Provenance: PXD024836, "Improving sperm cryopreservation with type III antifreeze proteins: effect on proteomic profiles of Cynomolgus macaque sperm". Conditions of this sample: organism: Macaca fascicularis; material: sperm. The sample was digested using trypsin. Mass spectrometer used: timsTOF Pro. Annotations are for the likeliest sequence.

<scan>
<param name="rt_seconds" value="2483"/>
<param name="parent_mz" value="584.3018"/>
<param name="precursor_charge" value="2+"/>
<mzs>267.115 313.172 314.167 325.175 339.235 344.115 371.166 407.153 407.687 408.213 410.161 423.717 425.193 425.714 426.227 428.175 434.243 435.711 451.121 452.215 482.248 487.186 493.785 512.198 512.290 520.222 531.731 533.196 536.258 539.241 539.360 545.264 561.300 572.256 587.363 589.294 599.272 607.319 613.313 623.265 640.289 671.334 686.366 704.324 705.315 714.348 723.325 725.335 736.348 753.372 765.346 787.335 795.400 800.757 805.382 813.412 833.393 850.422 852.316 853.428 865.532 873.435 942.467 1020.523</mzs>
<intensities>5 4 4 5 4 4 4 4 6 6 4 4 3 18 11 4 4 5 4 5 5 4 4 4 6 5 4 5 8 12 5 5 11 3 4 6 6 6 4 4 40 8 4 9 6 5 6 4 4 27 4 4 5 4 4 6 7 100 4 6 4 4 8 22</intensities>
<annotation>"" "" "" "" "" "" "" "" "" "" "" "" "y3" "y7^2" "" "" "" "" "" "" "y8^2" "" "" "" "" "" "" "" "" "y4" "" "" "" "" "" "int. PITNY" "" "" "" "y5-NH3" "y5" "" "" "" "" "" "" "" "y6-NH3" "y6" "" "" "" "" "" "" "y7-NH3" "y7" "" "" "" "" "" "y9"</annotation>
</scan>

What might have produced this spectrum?
FGLPITNYDK - 99%